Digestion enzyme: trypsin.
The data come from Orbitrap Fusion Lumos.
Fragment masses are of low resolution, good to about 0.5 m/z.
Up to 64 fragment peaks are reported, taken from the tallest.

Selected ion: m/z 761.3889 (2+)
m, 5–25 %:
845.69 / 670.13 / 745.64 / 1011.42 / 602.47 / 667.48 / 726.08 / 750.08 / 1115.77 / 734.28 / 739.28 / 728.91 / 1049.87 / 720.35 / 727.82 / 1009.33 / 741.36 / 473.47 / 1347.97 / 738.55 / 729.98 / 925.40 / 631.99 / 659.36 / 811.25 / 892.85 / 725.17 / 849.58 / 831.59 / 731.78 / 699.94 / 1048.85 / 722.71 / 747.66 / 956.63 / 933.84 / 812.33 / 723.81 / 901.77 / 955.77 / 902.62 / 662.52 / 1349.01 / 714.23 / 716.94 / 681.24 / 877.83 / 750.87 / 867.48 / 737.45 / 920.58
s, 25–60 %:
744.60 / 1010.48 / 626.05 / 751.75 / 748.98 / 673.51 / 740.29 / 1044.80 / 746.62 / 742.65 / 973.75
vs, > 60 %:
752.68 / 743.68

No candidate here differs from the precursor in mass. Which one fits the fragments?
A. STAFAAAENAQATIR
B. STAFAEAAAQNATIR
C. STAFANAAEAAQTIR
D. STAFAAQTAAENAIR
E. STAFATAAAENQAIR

D, namely STAFAAQTAAENAIR.

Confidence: near certain, 99%
Peak annotations:
473.47 y4
602.47 y5
631.99 y12 2+
667.48 y13 2+
673.51 y6
744.60 y7
745.64 y7 isotope
752.68 precursor-H2O 2+
831.59 b9-H2O
845.69 y8
849.58 b9
920.58 b10
956.63 y9-NH3
973.75 y9
1044.80 y10
1115.77 y11
1347.97 b14
1349.01 b14 isotope